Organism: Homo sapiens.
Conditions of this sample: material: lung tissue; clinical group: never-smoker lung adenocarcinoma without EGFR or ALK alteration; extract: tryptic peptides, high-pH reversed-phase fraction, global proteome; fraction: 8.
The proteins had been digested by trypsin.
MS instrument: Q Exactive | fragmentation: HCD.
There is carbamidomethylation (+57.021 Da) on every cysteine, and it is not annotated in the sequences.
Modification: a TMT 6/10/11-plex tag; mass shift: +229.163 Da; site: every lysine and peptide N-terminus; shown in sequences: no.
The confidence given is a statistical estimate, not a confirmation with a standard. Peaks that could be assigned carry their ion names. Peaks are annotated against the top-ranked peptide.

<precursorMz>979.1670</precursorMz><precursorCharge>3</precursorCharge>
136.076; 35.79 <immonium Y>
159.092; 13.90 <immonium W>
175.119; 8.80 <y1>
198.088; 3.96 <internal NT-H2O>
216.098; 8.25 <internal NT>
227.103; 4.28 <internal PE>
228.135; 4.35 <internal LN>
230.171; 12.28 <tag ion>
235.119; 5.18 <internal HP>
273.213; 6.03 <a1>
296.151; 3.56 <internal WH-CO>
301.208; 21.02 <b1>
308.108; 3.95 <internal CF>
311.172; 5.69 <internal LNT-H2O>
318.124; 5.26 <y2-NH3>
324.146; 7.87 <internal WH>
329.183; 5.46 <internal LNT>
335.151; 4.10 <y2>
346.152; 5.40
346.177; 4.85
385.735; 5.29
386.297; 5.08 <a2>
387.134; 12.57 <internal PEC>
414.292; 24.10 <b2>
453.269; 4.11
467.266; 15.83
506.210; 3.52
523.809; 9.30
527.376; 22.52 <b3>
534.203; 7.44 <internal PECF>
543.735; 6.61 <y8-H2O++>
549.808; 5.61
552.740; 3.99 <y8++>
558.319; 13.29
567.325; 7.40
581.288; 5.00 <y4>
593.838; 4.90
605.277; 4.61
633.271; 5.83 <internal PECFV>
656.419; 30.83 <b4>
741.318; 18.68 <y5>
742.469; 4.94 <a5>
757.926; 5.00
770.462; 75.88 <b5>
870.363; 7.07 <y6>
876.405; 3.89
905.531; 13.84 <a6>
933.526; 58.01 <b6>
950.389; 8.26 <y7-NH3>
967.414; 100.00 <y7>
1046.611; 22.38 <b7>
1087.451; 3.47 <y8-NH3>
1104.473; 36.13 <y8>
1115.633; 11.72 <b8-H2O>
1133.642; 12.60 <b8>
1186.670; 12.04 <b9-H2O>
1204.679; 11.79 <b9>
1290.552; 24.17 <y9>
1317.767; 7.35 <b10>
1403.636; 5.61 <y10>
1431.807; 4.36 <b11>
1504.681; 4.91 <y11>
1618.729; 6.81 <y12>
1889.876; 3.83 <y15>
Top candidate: AILENYISALNTLWHPECFVCR
How sure: 0.99
Molecular formula: C130[13C]4H204N33[15N]O36S2 | Intensity explained: 89% | Backbone bonds with an ion: 20 of 21 | Organism: Homo sapiens | Order not shown by the fragments: F19-V20